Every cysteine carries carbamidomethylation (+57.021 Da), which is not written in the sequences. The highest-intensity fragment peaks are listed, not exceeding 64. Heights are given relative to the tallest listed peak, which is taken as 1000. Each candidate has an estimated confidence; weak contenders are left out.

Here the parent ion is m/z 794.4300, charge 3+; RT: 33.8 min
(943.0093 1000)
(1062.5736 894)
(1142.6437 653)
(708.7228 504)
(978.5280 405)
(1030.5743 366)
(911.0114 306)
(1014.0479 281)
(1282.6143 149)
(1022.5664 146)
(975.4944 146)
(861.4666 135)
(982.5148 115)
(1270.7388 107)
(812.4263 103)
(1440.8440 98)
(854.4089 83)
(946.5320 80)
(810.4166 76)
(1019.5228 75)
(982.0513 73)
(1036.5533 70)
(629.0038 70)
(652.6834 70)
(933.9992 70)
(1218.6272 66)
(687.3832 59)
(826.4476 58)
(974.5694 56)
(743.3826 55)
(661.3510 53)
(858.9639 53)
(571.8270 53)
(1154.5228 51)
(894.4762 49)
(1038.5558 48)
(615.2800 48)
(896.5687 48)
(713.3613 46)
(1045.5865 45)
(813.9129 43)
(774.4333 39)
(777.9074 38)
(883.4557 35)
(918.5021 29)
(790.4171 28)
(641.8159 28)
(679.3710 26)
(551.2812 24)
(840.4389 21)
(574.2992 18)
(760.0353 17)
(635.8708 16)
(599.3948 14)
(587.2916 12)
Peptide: ASVPAAPAM[+15.9949]EGLKPAISLSENALK (almost certain, 99%)
Modifications: oxidation on M9; Matched intensity: 73%; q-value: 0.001; Order not fixed by the main ion series: A1-V3, M9-E10, G11-L12, A15-I16, S19-K24
Matched peaks:
(943.0093 1000) y18(2+)
(1062.5736 894) y21(2+)
(1142.6437 653) y11
(708.7228 504) y21(3+)
(978.5280 405) y19(2+)
(1030.5743 366) y21-64(2+)
(911.0114 306) y18-64(2+)
(1014.0479 281) y20(2+)
(1282.6143 149) n/a
(1022.5664 146) n/a
(975.4944 146) n/a
(861.4666 135) y8
(982.5148 115) n/a
(1270.7388 107) y12
(812.4263 103) n/a
(1440.8440 98) y14
(854.4089 83) n/a
(946.5320 80) y19-64(2+)
(810.4166 76) n/a
(1019.5228 75) n/a
(982.0513 73) y20-64(2+)
(1036.5533 70) n/a
(629.0038 70) n/a
(652.6834 70) n/a
(933.9992 70) y18-18(2+)
(1218.6272 66) n/a
(687.3832 59) n/a
(826.4476 58) n/a
(974.5694 56) n/a
(743.3826 55) n/a
(661.3510 53) y6
(858.9639 53) y16(2+)
(571.8270 53) y11(2+)
(1154.5228 51) n/a
(894.4762 49) y17(2+)
(1038.5558 48) n/a
(615.2800 48) int. PAM[+15.9949]EGL
(896.5687 48) n/a
(713.3613 46) n/a
(1045.5865 45) y10
(813.9129 43) n/a
(774.4333 39) y7
(777.9074 38) n/a
(883.4557 35) n/a
(918.5021 29) n/a
(790.4171 28) n/a
(641.8159 28) n/a
(679.3710 26) n/a
(551.2812 24) n/a
(840.4389 21) n/a
(574.2992 18) n/a
(760.0353 17) n/a
(635.8708 16) y12(2+)
(599.3948 14) n/a
(587.2916 12) n/a

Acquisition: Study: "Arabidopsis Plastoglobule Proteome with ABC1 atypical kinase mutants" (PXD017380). The biological material was derived from Arabidopsis thaliana. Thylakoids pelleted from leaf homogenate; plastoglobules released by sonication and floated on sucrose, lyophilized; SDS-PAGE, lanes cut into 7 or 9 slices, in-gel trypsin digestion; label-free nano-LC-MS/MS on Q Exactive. Sample conditions: strain: Col-0; time: 2.5 weeks growth; medium: soil, 16 hour photoperiod. The peptides result from digestion with trypsin. The data come from Q Exactive.